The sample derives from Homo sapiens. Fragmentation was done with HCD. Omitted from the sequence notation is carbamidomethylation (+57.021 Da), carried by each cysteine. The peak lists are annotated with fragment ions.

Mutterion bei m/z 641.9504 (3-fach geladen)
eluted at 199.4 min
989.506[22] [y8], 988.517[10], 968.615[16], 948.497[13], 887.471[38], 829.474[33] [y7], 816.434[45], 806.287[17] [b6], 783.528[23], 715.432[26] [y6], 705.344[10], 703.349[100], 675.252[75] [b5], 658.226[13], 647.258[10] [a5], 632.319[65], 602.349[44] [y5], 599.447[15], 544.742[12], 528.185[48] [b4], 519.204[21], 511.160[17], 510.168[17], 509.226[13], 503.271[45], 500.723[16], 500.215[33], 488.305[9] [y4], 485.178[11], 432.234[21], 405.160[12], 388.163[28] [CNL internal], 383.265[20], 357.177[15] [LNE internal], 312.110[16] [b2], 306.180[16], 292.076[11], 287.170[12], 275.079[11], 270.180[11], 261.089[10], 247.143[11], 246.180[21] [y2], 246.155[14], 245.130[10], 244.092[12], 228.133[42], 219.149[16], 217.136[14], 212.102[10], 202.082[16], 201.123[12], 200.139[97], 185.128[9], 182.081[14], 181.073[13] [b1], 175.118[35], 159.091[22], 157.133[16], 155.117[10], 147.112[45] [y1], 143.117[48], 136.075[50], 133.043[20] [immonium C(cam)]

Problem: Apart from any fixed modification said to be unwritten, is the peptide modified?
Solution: Yes, the following: carbamylation on the N-terminus.

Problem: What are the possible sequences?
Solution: (carb)-HMSEFMECNLNELVK 99%

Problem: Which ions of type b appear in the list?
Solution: b1, b2, b4, b5 and b6.

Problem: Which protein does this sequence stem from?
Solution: Proteasome subunit alpha type-1 (PSMA1, P25786), residues 175 to 189.